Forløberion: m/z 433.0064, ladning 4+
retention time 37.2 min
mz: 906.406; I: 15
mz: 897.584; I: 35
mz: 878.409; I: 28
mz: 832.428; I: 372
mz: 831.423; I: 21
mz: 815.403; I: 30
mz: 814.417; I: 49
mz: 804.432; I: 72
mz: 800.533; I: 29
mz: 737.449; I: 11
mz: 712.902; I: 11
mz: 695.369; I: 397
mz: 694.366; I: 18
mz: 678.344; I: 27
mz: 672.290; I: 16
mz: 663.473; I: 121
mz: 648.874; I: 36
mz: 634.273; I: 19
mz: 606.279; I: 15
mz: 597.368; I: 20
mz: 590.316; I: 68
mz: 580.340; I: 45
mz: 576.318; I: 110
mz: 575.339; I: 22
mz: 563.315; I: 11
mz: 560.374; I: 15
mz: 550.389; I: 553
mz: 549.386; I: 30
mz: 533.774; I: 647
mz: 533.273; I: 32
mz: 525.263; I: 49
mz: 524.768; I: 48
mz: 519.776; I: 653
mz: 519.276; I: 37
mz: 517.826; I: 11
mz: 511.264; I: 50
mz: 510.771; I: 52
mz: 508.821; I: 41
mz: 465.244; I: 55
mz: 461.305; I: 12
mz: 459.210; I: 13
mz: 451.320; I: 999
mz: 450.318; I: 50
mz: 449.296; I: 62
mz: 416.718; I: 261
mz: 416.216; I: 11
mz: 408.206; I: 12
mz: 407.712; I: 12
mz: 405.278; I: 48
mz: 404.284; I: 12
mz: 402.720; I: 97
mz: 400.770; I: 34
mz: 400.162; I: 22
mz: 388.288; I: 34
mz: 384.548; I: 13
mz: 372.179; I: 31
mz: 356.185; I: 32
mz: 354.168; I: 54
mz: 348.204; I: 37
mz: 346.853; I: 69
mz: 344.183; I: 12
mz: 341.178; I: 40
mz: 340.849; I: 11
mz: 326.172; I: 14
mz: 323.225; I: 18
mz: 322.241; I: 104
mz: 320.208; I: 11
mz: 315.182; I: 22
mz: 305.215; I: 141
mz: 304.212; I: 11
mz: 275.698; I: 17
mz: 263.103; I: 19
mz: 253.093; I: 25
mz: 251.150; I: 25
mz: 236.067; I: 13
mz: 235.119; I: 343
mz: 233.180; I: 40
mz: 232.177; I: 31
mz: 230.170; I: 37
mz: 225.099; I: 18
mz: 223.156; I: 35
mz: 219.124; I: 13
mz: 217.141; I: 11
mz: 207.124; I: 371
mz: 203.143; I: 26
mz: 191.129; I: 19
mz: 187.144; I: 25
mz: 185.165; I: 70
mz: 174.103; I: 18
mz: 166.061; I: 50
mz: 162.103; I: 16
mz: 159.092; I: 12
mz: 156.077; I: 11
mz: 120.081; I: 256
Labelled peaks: y1 +K(tmtpro) at 451.320, y2 +V at 550.389, y2^2 at 275.698, y3 +I at 663.473, y4 +H at 800.533, y4^2 at 400.770, y5 +P at 897.584, y5^2 at 449.296, y6^2 +H at 517.826, y7^2 +D at 575.339, y8^2 +F at 648.874, b2 +(tmtpro)-QF at 580.340, b3 +D at 695.369, b4 +H at 832.428, b4^2 at 416.718, b5^2 +P at 465.244, b6^2 +H at 533.774, b6^3 at 356.185, b7^2 +I at 590.316, b2-NH3 at 563.315, b3-NH3 at 678.344, b4-H2O at 814.417, b4-NH3 at 815.403, b4-H2O^2 at 407.712, b4-NH3^2 at 408.206, b6-H2O^2 at 524.768, b6-NH3^2 at 525.263, a1 at 405.278, a4 at 804.432, HP-CO internal at 207.124, HI-CO internal at 223.156, DH-CO internal at 225.099, HP internal at 235.119, HI internal at 251.150, DH internal at 253.093, FD internal at 263.103, PHI internal at 348.204, HPH internal at 372.179, FDH internal at 400.162, immonium F at 120.081, whole tag at 305.215
Assignment: (tmtpro)-QFDHPHIVK(tmtpro)
ID confidence: near certain
Modified residues: a TMTpro tag on the N-terminus and a TMTpro tag on K9; Formula: C68[13C]14H127N17[15N]4O19; Mass error: -0.2 ppm; Backbone bonds with an ion: 8 of 8; Source protein: Focal adhesion kinase 1 (Ptk2, P34152); Location: 477-485; Taxon: Mus musculus; Neutral mass: 1727.996 Da; Stretches of unproven order: none

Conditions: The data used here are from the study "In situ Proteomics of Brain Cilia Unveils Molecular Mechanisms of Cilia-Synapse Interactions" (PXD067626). The biological source of the sample is Mus musculus. The sample: extract: streptavidin-enriched biotinylated proteins; fraction: fraction 7. Proteins were digested with trypsin. Fragmentation method: HCD.